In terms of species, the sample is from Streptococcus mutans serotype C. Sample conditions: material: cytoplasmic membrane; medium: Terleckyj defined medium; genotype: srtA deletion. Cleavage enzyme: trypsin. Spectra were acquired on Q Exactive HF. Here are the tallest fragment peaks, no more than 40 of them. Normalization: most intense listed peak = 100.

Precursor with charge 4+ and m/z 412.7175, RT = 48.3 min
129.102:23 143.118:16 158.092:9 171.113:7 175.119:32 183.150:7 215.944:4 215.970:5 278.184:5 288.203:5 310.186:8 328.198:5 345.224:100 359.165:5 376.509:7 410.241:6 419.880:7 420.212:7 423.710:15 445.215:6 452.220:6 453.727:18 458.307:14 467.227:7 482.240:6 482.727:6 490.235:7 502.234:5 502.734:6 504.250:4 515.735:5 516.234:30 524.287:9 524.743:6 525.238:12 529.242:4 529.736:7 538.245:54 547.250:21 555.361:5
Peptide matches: unassigned